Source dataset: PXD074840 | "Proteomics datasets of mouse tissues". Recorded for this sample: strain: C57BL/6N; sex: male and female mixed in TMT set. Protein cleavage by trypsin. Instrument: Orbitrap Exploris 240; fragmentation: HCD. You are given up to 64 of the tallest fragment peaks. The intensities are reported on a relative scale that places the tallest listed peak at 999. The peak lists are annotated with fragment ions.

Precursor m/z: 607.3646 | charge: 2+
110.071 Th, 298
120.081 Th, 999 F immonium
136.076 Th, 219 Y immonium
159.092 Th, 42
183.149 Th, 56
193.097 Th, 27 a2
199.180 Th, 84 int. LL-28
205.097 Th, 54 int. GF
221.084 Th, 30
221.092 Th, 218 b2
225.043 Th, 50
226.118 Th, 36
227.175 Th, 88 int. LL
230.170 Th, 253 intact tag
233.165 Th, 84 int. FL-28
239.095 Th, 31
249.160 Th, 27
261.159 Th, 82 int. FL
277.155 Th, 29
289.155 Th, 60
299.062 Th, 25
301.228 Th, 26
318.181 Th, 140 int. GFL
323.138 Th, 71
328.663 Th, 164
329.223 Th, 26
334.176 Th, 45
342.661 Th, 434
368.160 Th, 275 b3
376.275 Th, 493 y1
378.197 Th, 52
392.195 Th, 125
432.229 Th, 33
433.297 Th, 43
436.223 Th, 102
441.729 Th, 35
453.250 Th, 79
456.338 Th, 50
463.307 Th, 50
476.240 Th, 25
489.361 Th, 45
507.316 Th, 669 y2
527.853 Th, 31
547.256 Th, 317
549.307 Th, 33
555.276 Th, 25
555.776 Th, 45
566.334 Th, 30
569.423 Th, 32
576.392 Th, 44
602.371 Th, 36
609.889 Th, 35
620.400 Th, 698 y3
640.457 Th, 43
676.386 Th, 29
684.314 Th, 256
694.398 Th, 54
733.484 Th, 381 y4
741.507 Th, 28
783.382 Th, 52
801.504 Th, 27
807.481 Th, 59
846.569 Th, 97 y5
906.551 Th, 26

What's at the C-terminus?
Lysine, i.e. K.

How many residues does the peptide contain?
Number of residues: 8.

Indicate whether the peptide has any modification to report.
Yes. On the peptide: a TMT 6/10/11-plex tag on K8.

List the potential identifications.
YGFLLLMK[+229.1629]
Assignment confidence: very strong, 99%